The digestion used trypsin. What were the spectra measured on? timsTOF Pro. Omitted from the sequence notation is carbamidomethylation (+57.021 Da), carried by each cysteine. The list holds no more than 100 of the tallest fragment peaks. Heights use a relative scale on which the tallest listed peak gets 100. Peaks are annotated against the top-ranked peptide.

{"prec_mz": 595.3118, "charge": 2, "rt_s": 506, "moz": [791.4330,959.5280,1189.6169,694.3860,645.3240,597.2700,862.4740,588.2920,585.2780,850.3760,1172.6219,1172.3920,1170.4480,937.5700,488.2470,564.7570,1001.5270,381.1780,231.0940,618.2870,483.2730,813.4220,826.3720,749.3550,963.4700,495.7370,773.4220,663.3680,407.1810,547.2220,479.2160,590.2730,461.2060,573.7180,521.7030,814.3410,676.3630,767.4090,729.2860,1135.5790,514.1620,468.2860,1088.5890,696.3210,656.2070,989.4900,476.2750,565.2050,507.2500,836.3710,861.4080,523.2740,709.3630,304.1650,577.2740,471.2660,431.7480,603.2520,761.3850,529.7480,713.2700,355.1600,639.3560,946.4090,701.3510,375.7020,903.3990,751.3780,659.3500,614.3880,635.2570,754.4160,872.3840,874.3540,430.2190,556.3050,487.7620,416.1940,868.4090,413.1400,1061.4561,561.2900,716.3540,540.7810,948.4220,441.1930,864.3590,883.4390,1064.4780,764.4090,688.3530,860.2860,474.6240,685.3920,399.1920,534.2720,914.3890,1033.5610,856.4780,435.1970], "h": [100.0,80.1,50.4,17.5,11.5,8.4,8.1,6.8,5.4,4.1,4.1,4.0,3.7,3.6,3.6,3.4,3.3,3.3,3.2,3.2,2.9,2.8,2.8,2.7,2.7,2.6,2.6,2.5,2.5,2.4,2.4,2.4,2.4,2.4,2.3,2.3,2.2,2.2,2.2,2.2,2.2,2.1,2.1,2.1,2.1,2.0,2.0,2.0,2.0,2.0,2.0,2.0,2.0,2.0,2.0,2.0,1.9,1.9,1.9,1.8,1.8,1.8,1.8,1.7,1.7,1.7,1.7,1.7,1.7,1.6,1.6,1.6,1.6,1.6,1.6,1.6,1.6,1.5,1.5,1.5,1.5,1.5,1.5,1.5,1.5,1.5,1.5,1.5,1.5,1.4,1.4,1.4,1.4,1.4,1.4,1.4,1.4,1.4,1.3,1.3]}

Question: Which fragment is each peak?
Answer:
468.29	y4+
694.39	y6+
791.43	y7+
862.47	y8+
431.75	y8++
959.53	y9+
1088.59	y10+
231.09	b2+
399.19	b4+
773.42	y7-H2O+
471.27	y9-H2O++
381.18	b4-H2O+
1189.62	precursor+
435.20	internal PEHA

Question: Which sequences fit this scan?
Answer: TEPAPPEHAIK - very high

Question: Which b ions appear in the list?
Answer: b2 and b4.